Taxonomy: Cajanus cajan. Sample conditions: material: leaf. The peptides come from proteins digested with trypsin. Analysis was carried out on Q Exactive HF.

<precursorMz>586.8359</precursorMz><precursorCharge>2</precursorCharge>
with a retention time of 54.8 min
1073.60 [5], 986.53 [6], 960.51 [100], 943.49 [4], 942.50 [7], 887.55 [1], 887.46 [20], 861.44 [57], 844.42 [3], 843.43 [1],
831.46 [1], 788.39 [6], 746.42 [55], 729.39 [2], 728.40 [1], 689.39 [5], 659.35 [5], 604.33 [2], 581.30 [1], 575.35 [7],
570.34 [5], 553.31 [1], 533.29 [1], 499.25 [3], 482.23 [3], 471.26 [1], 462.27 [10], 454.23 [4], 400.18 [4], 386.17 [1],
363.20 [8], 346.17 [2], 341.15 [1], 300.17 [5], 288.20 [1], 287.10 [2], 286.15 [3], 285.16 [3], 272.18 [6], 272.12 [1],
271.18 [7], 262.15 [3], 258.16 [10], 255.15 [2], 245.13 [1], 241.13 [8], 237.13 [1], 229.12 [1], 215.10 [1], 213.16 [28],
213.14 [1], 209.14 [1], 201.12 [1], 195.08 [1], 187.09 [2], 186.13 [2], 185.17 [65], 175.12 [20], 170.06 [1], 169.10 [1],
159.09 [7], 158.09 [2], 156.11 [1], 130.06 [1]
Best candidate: VIVDGNLVTSR
Conf.: 99%
Molecular formula: C50H89N15O17
Calculated monoisotopic mass: 1171.6561 Da
Precursor error: +1.0 ppm
Intensity explained: 76%
Backbone bonds with an ion: 10 of 10
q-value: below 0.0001
Order not fixed by the main ion series: none
Marked peaks: 175.12 y_1 +R, 262.15 y_2 +S, 363.20 y_3 +T, 462.27 y_4 +V, 575.35 y_5 +L, 689.39 y_6 +N, 746.42 y_7 +G, 861.44 y_8 +D, 960.51 y_9 +V, 1073.60 y_10 +I, 213.16 b_2 +VI, 158.09 y_1-NH3, 245.13 y_2-NH3, 346.17 y_3-NH3, 728.40 y_7-H2O, 729.39 y_7-NH3, 843.43 y_8-H2O, 844.42 y_8-NH3, 942.50 y_9-H2O, 943.49 y_9-NH3, 581.30 b_6-NH3, 185.17 a_2, 201.12 VT internal, 215.10 VD internal, 272.12 VDG internal, 285.16 GNL internal, 287.10 DGN internal, 386.17 VDGN internal, 400.18 DGNL internal